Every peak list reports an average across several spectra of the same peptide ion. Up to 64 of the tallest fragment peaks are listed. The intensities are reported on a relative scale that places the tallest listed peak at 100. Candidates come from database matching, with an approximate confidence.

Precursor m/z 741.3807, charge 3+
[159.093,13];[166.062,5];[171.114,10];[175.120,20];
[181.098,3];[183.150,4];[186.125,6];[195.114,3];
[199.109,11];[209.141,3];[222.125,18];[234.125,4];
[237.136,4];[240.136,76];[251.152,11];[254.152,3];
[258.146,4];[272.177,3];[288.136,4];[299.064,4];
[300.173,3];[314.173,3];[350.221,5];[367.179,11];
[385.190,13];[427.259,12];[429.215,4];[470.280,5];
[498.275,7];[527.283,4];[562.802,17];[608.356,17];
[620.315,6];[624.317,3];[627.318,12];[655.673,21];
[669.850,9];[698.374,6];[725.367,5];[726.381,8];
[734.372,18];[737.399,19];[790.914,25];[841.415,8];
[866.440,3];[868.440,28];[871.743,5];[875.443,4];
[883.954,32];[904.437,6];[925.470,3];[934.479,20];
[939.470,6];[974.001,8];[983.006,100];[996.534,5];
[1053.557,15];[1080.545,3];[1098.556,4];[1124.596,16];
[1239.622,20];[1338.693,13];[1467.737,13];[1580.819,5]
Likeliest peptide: EKPTWLEVDAGKMEGTFKR [very high, 99%]
Mods: none | Calculated mass: 2221.1201 Da | Matched intensity: 86% | Species: Escherichia coli | Stretches of unproven order: G15-K18
Peak assignments: 159.09 -> immonium W; 171.11 -> PT-CO internal; 175.12 -> y1; 181.10 -> PT-H2O internal; 186.13 -> GK internal; 199.11 -> PT internal; 240.14 -> b2-H2O; 258.15 -> b2; 272.18 -> WL-CO internal; 288.14 -> TW internal; 300.17 -> WL internal; 367.18 -> PTW-H2O internal; 385.19 -> PTW internal; 429.22 -> WLE internal; 498.28 -> PTWL internal; 527.28 -> y9++; 562.80 -> y10++; 608.36 -> y5; 620.32 -> y11++; 624.32 -> b5-H2O; 627.32 -> PTWLE internal; 655.67 -> y17+++; 669.85 -> y12++; 698.37 -> y18+++; 725.37 -> y13-H2O++; 726.38 -> PTWLEV internal; 734.37 -> y13++; 737.40 -> y6; 790.91 -> y14++; 866.44 -> b7-H2O; 868.44 -> y7; 875.44 -> y15-NH3++; 883.95 -> y15++; 925.47 -> y16-H2O++; 934.48 -> y16++; 974.00 -> y17-H2O++; 983.01 -> y17++; 996.53 -> y8; 1053.56 -> y9; 1080.55 -> b9-H2O; 1098.56 -> b9; 1124.60 -> y10; 1239.62 -> y11; 1338.69 -> y12; 1467.74 -> y13; 1580.82 -> y14

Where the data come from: Origin (species): Escherichia coli. The method of fragmentation was HCD.